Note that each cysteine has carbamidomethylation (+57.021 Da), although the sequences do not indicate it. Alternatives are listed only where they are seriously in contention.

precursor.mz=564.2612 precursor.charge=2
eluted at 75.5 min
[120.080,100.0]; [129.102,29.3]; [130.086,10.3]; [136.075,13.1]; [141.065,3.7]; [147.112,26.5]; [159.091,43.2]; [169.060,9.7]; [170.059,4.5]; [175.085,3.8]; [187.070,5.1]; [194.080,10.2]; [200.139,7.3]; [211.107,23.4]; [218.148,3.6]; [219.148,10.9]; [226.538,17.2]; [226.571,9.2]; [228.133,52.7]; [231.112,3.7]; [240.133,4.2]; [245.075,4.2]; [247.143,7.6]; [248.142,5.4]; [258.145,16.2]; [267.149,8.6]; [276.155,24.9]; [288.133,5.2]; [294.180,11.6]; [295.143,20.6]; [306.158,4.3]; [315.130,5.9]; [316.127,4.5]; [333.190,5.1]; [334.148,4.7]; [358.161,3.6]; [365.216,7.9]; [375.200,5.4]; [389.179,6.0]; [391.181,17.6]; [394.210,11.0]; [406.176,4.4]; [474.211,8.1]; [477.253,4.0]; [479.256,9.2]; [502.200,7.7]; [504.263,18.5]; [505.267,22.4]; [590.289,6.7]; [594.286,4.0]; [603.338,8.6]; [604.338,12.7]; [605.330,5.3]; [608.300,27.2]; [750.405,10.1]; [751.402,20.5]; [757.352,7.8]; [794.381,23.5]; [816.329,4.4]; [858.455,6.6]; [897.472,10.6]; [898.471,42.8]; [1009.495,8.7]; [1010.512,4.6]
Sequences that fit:
  EGFWENAFK [0.99]
Modified residues: none
Calculated mass: 1126.5084 Da
Precursor mass error: -0.5 ppm
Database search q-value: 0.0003
Protein: Oligoendopeptidase F (Ferpe_1520, H9UDJ5)
Position in protein: 555-563
Taxon: Fervidobacterium pennivorans
Residues the ladder does not order: E1-G2
Peak labels: 120.08 is imm F, 129.10 is y1-H2O, 130.09 is y1-NH3, 147.11 is y1, 159.09 is imm W, 169.06 is b2-H2O, 187.07 is b2, 240.13 is y4^2+, 294.18 is y2, 315.13 is int(ENA), 316.13 is b3-H2O, 365.22 is y3, 389.18 is y6-NH3^2+, 479.26 is y4, 502.20 is b4-H2O, 590.29 is y5-H2O, 608.30 is y5, 794.38 is y6, 816.33 is b7-H2O
Looks chimeric with: VQFFVLDEK, 2+, precursor 562.80. Ions: 228.13 is b2, 276.16 is y2, 375.20 is b3, 391.18 is y3, 504.26 is y4, 897.47 is y7

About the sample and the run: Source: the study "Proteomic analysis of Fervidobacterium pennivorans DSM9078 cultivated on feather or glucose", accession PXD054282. Material from Fervidobacterium pennivorans DSM 9078 was analysed. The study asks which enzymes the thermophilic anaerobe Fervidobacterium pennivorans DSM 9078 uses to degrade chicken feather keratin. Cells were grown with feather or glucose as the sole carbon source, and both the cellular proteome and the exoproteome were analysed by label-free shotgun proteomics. Conditions of this sample: strain: DSM 9078; genome: CP003260. Cleaved with trypsin. Mass spectrometer used: Orbitrap Exploris 480.